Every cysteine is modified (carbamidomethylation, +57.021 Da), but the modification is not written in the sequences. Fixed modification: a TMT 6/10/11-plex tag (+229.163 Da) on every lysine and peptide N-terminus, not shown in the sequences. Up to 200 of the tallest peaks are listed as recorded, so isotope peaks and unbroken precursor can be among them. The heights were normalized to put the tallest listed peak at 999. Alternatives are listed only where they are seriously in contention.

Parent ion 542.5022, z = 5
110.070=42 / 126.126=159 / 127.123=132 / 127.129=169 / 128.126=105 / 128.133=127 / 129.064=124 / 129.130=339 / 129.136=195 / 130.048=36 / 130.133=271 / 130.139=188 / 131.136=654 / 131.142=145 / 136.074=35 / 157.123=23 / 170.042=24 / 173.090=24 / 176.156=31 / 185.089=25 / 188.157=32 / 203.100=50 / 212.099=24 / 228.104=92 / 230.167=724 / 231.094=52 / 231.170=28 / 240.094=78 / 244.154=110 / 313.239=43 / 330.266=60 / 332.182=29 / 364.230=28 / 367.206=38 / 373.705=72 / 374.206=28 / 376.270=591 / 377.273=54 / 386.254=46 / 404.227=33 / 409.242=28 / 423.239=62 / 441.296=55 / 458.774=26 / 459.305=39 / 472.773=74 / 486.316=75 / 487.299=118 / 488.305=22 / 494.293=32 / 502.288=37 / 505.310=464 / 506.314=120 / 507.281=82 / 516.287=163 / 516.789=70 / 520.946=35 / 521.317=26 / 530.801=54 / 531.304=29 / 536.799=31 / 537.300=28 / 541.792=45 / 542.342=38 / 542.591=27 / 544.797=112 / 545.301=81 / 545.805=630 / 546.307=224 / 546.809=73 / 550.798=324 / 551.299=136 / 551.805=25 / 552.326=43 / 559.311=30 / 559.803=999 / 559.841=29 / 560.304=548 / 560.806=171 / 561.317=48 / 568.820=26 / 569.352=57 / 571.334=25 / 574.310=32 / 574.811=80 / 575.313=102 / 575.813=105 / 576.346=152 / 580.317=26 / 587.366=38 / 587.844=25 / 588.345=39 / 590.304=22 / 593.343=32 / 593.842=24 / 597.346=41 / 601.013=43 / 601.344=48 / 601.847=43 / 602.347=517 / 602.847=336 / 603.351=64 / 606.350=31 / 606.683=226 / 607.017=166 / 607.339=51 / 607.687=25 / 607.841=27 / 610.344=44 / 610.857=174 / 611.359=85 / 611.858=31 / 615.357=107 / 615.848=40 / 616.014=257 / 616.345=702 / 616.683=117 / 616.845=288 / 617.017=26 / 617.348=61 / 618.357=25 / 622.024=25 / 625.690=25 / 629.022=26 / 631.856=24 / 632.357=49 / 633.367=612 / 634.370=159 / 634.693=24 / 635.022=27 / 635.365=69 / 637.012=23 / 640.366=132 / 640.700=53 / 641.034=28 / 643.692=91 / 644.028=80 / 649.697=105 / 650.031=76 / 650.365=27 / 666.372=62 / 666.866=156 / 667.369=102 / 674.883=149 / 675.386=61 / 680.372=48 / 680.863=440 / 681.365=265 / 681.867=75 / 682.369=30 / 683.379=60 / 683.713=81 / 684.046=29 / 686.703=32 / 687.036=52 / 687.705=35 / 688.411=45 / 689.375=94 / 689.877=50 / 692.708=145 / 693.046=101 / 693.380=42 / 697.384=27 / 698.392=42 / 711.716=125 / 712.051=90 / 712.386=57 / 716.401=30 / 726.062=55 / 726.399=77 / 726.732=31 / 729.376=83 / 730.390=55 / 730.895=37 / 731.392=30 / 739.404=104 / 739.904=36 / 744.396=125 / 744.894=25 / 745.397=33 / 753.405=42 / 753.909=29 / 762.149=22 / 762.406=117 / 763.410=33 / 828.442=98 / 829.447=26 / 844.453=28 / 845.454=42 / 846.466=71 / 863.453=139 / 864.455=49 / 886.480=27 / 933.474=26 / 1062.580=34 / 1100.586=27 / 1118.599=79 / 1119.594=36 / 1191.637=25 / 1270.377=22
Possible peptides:
#1 SSWRVVSSIEQKTEGAEK [99%]
Modified residues: only the fixed ones | Mass error: -13.5 ppm | Neutral mass: 2707.475 Da
Fragment matches: b8++ 559.803; cleaved tag 230.167; b9++ 616.345; tag reporter 131.136; y4+ 633.367; y1+ 376.270; b8++ isotope 560.304; y7-NH3++ 602.347; y2+ 505.310; b10++ 680.863; tag reporter 129.130; y7-NH3++ isotope 602.847; b8-H2O++ 550.798; b9++ isotope 616.845; tag reporter 130.133; b10++ isotope 681.365; b12+++ 616.014; tag reporter 129.136; tag reporter 130.139; y7++ 610.857; b8++ 2nd isotope 560.806; tag reporter 127.129; b7++ 516.287; tag reporter 126.126; y4+ isotope 634.370; y3+ 576.346; y8++ 674.883; tag reporter 131.142; b14+++ 692.708; y6+ 863.453; b8-H2O++ isotope 551.299; tag reporter 127.123; tag reporter 128.133; b15+++ 711.716; y5-H2O+ 744.396; GA internal 129.064; y2+ isotope 506.314; y2-H2O+ 487.299; y5+ 762.406; y2-H2O++ 244.154; y4-H2O+ 615.357; b13+++ 649.697; tag reporter 128.126; y9++ 739.404; b14+++ isotope 693.046; b5-NH3+ 828.442; b15+++ isotope 712.051; y7++ isotope 611.359; b4-NH3+ 729.376; b7-H2O++ 507.281; b8+ 1118.599; b13+++ isotope 650.031; QK internal 486.316; b10++ 2nd isotope 681.867; b6++ 472.773; b4++ 373.705; b7++ isotope 516.789; y7-NH3++ 2nd isotope 603.351; y8-NH3++ 666.372; b5++ 423.239; y8++ isotope 675.386; b9++ 2nd isotope 617.348; QKT-H2O internal 569.352; b15+++ 2nd isotope 712.386; KT-H2O internal 441.296; y1+ isotope 377.273; TE internal 231.094; b9-H2O++ 607.339; TE-CO internal 203.100; y6+ isotope 864.455; b14+++ 2nd isotope 693.380; KTE internal 588.345; KT internal 459.305; QKT internal 587.366; y9++ isotope 739.904; b8+ isotope 1119.594; y5-H2O+ isotope 745.397; b2+ 404.227; y5+ isotope 763.410; y7++ 2nd isotope 611.858; b10++ 3rd isotope 682.369; EQKT internal 716.401; b4++ isotope 374.206; cleaved tag isotope 231.170; b9-H2O++ isotope 607.841; b13+++ 2nd isotope 650.365; b8-H2O+ 1100.586; b5-NH3+ isotope 829.447; b8-H2O++ 2nd isotope 551.805; b3+ 590.304; y2-H2O+ isotope 488.305

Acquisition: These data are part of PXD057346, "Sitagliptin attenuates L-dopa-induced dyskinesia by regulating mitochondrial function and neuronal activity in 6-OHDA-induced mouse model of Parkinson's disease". Sample origin: Mus musculus. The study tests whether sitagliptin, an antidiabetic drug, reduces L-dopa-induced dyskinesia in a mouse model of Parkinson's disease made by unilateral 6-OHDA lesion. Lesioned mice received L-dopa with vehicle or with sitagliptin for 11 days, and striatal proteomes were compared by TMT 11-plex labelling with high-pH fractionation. Experimental condition: run type: fraction series; material: striatum; mixed conditions: vehicle + L-dopa and sitagliptin + L-dopa; fraction: fraction 09. The protein sample was treated with trypsin for digestion. Note that the data were acquired on Orbitrap Exploris 240 with HCD fragmentation.